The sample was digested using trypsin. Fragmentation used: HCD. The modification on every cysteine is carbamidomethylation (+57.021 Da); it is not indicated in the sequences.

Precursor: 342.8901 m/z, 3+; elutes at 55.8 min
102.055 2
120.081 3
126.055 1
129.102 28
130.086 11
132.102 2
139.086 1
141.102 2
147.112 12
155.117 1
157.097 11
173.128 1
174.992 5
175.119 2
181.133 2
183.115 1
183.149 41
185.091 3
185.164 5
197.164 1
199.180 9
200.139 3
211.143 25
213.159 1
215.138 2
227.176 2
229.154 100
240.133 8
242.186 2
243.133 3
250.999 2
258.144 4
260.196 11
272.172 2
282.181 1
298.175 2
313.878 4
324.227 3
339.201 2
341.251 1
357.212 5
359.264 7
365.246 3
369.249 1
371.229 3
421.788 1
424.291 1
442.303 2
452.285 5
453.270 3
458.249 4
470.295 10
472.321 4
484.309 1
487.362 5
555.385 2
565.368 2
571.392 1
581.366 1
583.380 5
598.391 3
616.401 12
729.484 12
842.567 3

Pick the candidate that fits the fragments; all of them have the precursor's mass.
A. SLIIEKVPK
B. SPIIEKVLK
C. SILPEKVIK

B - SPIIEKVLK. Matches (b and y ions) = 1 for A, 11 for B and 5 for C.

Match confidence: 99%
Peak assignments:
129.10  y(1)-H2O
147.11  y(1)
729.48  y(6)
616.40  y(5)
157.10  a(2)
130.09  y(1)-NH3
260.20  y(2)
470.30  int IEKV
359.26  y(3)
357.21  int EKV
487.36  y(4)
313.88  y(8)+++
371.23  int IEK
185.09  b(2)
453.27  int PIIE
324.23  int PII
365.25  y(6)++
598.39  y(5)-H2O
842.57  y(7)
298.18  b(3)
339.20  int EKV-H2O
242.19  y(2)-H2O
102.06  Imm-E
581.37  int PIIEK
421.79  y(7)++
484.31  int IIEK
341.25  y(3)-H2O